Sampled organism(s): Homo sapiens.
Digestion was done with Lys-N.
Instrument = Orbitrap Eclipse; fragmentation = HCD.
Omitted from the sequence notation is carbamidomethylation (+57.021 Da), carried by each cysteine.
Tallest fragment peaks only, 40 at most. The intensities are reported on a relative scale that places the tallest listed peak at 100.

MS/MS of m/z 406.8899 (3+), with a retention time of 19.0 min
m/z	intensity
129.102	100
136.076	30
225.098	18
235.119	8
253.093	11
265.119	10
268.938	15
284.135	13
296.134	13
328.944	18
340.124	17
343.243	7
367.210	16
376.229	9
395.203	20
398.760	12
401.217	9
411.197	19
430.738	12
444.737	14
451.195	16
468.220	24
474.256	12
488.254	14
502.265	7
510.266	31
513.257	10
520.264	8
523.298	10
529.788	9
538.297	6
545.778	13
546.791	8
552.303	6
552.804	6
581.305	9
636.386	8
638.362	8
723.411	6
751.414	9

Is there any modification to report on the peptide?
Nope.

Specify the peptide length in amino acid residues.
Residues: 11.

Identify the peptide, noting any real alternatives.
KSHDLKVSAHP (confidence 99%)

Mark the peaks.
235.119: y2-H2O | 296.134: int(SAH) | 340.124: int(SHD) | 376.229: y7(2+) | 395.203: int(VSAH) | 401.217: p-NH3(3+) | 411.197: y4 | 451.195: b4-NH3 | 468.220: b4 | 502.265: y9(2+) | 510.266: y5 | 545.778: y10(2+) | 552.303: b10(2+) | 552.804: b10(2+)+i | 581.305: b5 | 638.362: y6

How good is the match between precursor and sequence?
m/z (calc) = 406.8912; error = -3.1 ppm.